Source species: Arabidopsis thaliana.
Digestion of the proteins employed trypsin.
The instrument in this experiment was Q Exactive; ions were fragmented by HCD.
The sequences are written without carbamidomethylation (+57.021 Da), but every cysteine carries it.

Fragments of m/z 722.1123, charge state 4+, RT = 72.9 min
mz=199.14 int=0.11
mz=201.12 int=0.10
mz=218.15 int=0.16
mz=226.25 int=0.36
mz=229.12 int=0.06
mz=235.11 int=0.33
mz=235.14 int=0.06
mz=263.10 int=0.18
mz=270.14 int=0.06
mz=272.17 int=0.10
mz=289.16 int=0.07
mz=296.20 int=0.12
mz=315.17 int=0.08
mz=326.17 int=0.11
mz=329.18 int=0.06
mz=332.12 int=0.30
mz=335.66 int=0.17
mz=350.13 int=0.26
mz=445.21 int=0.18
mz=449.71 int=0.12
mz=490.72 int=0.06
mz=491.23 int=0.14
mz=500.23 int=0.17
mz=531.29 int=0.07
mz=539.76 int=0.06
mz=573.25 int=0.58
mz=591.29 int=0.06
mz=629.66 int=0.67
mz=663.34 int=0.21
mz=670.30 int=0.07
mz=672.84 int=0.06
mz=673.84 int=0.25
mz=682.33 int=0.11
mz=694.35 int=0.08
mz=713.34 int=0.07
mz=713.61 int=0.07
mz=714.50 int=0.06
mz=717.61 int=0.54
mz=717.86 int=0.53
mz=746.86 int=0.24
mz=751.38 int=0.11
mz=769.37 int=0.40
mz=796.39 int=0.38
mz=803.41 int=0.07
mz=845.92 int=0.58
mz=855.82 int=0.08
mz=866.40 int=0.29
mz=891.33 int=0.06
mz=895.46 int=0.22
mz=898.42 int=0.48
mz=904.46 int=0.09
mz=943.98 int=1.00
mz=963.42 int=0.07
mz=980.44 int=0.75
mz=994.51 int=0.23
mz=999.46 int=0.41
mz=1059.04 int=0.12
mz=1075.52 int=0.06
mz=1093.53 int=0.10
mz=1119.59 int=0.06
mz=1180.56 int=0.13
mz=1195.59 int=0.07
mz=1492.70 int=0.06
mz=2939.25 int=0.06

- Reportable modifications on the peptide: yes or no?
  No.

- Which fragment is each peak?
  y2 218.15
y7 803.41
y8 904.46
y10 1119.59
y12 2+ 682.33
y13 1492.70
y13 2+ 746.86
y14 2+ 796.39
y15 2+ 845.92
y16 2+ 895.46
y17 2+ 943.98
y17 3+ 629.66
y18 2+ 994.51
y18 3+ 663.34
y19 2+ 1059.04
b5 573.25
b6 670.30
b6 2+ 335.66
b7 769.37
b8 898.42
b8 2+ 449.71
b9 999.46
b9 2+ 500.23
b11 1195.59
y2-NH3 201.12
y3-H2O 329.18
b9-H2O 2+ 491.23
b10-H2O 2+ 539.76
p-H2O 4+ 717.61
p-NH3 4+ 717.86
int. VV 199.14
int. VE 229.12
int. PVV 296.20
int. PVE 326.17

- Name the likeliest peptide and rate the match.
  KDEEAPVETPVVVEDESKTEEVVEAK
Assignment confidence: very high, 99%

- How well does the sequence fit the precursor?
  theoretical_mz=722.1092; error=+4.3 ppm.

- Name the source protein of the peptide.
  Cytosolic calcium-binding protein 1 (CCaP1, Q9SXE9), residues 82 to 107.

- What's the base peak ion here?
  m/z 943.98 represents y17 2+, namely the last 17 residues (PVVVEDESKTEEVVEAK), charge 2+.

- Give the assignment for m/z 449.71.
  m/z 449.71: b8 2+, the first 8 residues (KDEEAPVE), charge 2+.